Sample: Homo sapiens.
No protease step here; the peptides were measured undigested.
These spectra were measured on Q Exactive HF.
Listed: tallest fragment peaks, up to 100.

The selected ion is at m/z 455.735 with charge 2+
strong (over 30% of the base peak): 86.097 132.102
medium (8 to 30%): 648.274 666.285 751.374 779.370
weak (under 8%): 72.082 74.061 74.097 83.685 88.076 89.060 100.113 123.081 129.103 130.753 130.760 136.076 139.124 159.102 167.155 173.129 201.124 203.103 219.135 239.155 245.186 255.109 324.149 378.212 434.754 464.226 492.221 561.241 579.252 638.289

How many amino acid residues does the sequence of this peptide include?
The peptide is 8 residues long.

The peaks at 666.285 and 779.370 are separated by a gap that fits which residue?
A gap of 113.085 fits leucine or isoleucine (L/I), residue mass 113.084.

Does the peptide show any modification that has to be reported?
No, none.

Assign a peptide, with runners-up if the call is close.
DRGYSSLL
Confidence: very likely

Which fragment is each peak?
132.102 y1, 245.186 y2, 492.221 b4, 579.252 b5, 666.285 b6, 779.370 b7, 255.109 b2-NH3, 561.241 b5-H2O, 648.274 b6-H2O, 464.226 a4, 638.289 a6, 751.374 a7, 173.129 int SL-CO, 201.124 int SL, 86.097 L/I immonium, 136.076 Y immonium

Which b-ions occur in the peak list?
b4, b5, b6 and b7.